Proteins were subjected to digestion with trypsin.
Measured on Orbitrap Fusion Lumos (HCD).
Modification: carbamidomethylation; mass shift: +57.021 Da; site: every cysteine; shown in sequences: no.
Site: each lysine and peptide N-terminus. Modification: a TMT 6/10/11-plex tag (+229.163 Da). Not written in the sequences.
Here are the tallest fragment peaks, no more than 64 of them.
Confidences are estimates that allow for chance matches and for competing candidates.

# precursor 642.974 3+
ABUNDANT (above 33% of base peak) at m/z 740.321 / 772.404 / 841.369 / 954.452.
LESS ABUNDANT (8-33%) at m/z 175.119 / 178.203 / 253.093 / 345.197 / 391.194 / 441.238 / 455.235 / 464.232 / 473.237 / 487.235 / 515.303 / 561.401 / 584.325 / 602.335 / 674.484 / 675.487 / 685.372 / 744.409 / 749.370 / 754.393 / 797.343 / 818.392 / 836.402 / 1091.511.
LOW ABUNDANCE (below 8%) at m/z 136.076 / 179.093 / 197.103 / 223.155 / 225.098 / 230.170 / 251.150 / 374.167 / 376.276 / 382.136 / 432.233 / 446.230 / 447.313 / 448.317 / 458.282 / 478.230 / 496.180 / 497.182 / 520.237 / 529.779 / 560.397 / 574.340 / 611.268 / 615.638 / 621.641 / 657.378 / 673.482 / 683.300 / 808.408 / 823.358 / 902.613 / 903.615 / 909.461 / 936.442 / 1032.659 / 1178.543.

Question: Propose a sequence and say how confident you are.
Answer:
1) DLGSM(+15.99)SHLTGYETDR	99%

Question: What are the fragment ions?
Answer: y1 175.119 | y3 391.194 | y4 520.237 | y5 683.300 | y6 740.321 | y7 841.369 | y8 954.452 | y9 1091.511 | y10 1178.543 | b1 345.197 | b2 458.282 | b3 515.303 | b4 602.335 | b5 749.370 | b6 836.402 | b7++ 487.235 | y3-NH3 374.167 | y7-H2O 823.358 | y8-H2O 936.442 | b4-H2O 584.325 | b5-CH4SO 685.372 | b6-CH4SO 772.404 | b6-H2O 818.392 | b7-CH4SO 909.461 | b7-H2O++ 478.230 | a4 574.340 | a6 808.408 | precursor-CH4SO+++ 621.641 | internal SH-CO 197.103 | internal HL-CO 223.155 | internal SH 225.098 | internal HL 251.150 | Imm-Y 136.076 | tag ion 230.170